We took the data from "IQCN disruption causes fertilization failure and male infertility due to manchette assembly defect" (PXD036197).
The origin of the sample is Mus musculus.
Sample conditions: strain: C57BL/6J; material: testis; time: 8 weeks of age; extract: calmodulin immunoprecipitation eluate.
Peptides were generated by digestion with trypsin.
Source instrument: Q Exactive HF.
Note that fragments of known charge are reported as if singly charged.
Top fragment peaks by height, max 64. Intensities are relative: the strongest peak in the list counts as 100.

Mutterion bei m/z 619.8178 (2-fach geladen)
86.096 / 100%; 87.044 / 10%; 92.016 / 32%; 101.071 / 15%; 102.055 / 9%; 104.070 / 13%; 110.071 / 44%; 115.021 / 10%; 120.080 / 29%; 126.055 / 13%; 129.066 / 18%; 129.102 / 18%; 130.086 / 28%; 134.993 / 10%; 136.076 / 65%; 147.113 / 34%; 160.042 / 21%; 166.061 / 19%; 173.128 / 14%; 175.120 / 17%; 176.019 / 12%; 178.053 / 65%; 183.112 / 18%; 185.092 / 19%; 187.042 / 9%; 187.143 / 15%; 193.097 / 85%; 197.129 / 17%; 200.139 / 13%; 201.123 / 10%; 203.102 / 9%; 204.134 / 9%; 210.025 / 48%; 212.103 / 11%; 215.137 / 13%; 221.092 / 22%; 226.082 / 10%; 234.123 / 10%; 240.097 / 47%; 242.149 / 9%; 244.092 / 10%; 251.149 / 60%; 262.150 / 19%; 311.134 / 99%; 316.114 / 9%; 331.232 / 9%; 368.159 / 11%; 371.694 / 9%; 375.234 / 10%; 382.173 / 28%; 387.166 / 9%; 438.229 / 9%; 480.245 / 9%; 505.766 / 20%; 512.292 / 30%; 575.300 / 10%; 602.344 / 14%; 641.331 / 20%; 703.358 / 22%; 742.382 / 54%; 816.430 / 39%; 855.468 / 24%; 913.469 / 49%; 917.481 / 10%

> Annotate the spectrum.
Imm-L/I 86.096; a(2) 193.097; Imm-Y 136.076; y(1) 147.113; y(1)-NH3 130.086; y(6) 703.358; b(2) 221.092; y(1)-H2O 129.102; Imm-Q 101.071; y(8) 917.481; y(5) 575.300; y(3) 331.232; Imm-E 102.055; internal DEA 316.114

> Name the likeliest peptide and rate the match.
* GYTTLQDEAIK (prob. 99%)

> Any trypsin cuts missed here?
None.

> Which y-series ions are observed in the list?
y1, y3, y5, y6 and y8.

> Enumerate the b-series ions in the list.
b2.

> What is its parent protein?
Unconventional myosin-X (Myo10, F8VQB6), residues 1565 to 1575.